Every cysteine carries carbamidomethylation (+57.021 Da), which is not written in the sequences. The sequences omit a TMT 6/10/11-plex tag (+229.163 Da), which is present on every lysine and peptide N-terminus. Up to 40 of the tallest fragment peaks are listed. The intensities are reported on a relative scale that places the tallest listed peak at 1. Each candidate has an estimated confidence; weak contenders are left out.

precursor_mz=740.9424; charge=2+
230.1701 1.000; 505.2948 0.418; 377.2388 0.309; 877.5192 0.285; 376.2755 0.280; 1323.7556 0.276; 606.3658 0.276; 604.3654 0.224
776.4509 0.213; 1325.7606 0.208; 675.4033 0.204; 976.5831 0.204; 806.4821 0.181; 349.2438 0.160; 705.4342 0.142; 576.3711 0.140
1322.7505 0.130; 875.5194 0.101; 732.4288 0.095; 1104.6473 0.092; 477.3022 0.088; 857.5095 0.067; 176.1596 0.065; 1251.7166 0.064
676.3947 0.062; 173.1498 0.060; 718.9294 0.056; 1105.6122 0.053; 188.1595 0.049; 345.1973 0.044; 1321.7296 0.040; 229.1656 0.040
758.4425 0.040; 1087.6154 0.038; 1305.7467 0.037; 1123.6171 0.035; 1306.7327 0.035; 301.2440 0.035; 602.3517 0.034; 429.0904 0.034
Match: FQVATVTEK, probability 0.99
PTMs: only the fixed ones
Formula: C62[13C]8H115N13[15N]2O19
Intensity explained: 74%
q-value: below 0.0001
Source protein: Proteasome subunit beta type-4 (Psmb4, P34067)
Location: 231-239
Stretches of unproven order: T7-E8
What each peak is:
230.1701 1.000 <cleaved tag>; 505.2948 0.418 <b2>; 377.2388 0.309 <b1>; 877.5192 0.285 <y6>; 376.2755 0.280 <y1>; 1323.7556 0.276 <unassigned>; 606.3658 0.276 <y3>; 604.3654 0.224 <b3>
776.4509 0.213 <b5>; 1325.7606 0.208 <unassigned>; 675.4033 0.204 <b4>; 976.5831 0.204 <unassigned>; 806.4821 0.181 <y5>; 349.2438 0.160 <a1>; 705.4342 0.142 <y4>; 576.3711 0.140 <a3>
1322.7505 0.130 <unassigned>; 875.5194 0.101 <b6>; 732.4288 0.095 <prec-NH3++>; 1104.6473 0.092 <y8>; 477.3022 0.088 <a2>; 857.5095 0.067 <b6-H2O>; 176.1596 0.065 <unassigned>; 1251.7166 0.064 <unassigned>
676.3947 0.062 <unassigned>; 173.1498 0.060 <unassigned>; 718.9294 0.056 <unassigned>; 1105.6122 0.053 <b8>; 188.1595 0.049 <unassigned>; 345.1973 0.044 <unassigned>; 1321.7296 0.040 <unassigned>; 229.1656 0.040 <unassigned>
758.4425 0.040 <b5-H2O>; 1087.6154 0.038 <unassigned>; 1305.7467 0.037 <unassigned>; 1123.6171 0.035 <unassigned>; 1306.7327 0.035 <unassigned>; 301.2440 0.035 <unassigned>; 602.3517 0.034 <unassigned>; 429.0904 0.034 <unassigned>

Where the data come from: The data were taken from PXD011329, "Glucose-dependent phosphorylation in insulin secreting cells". The sample was taken from Rattus norvegicus. Sample conditions: strain: INS-1E; material: cell lysate; medium: Krebs-Ringer bicarbonate HEPES buffer; multiplexed conditions: high glucose 16.7 mM and low glucose 2.5 mM at 5, 30 and 60 min. Digestion enzyme: trypsin. Spectrometer: LTQ Orbitrap Elite.